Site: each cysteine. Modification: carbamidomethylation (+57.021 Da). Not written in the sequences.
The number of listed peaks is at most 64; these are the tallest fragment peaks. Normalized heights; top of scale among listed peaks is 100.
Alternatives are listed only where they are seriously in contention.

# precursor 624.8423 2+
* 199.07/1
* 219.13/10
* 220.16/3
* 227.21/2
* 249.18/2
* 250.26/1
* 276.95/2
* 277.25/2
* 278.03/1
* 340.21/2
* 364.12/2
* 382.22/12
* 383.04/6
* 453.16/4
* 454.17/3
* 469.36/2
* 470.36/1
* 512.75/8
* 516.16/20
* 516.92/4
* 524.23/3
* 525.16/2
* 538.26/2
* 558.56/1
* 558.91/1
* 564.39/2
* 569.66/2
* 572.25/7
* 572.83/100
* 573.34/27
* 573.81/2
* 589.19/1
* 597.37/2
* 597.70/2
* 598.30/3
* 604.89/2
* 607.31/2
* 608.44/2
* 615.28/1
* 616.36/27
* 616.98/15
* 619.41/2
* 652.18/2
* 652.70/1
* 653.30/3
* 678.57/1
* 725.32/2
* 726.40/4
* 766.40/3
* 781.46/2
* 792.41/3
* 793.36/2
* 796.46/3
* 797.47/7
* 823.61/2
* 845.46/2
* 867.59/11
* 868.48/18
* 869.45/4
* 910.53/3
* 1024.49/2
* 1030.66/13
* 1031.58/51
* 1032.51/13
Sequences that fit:
1. LLIEQQAAYLS	very strong
PTMs: none | Formula: C57H93N13O18 | Explained intensity: 14% | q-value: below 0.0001 | From protein: RuvB-like helicase (AB1Y20_020342, A0AB34JUE7) | Residues: 445-455 | Species: Prymnesium parvum | Measured neutral mass: 1247.670 Da
Explained peaks:
- 219.13: y2
- 364.12: y3-H2O
- 382.22: y3
- 453.16: y4
- 524.23: y5
- 597.37: b5
- 652.18: y6
- 725.32: b6
- 796.46: b7
- 867.59: b8
- 1030.66: b9

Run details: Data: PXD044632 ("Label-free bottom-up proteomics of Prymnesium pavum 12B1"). The sample was prepared from Prymnesium parvum. The sample: strain: 12B1; material: lyophilized cell pellet; extract: tryptic peptides (urea/SDS lysate). Proteolysis: trypsin. These are CID spectra acquired on Orbitrap Fusion. MS2 resolution: low (0.5 m/z tolerance).